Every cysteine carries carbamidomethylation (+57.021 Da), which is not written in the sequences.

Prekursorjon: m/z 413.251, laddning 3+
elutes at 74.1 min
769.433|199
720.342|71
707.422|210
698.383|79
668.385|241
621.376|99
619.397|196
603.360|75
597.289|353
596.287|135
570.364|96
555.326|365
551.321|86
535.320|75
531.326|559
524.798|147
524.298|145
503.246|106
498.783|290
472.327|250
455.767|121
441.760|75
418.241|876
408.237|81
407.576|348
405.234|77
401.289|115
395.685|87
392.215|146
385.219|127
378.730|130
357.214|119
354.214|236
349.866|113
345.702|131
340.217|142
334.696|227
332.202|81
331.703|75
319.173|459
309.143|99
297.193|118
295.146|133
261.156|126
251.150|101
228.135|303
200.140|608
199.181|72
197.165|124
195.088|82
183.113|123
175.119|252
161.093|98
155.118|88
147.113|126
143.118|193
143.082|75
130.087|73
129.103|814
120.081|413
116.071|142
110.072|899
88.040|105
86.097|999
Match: KLNLTHLVGSR - confident, 99%
Modified residues: none
Calculated mass: 1236.7303 Da
Matched intensity: 56%
Backbone bonds with an ion: 9 of 10
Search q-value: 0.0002
Protein match: Ribosome biogenesis protein ENP2 (ENP2, P48234)
Residues: 385-395
Neutral mass: 1236.731 Da
Residues whose order the peaks leave open: G9-S10
Peak annotations:
86.097 imm. L/I
110.072 imm. H
175.119 y1
200.140 internal LN-28
228.135 internal LN
251.150 internal HL
319.173 y3
334.696 y6(2+)
345.702 b6-17(2+)
354.214 b6(2+)
357.214 internal LVGS
385.219 y7(2+)
407.576 precursor-17(3+)
418.241 y4
441.760 y8(2+)
498.783 y9(2+)
531.326 y5
555.326 y10(2+)
570.364 b5
668.385 y6
707.422 b6
769.433 y7

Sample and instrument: The analysed material came from Saccharomyces cerevisiae. Protein digestion was performed with trypsin. Acquisition details: instrument Q Exactive, fragmentation HCD.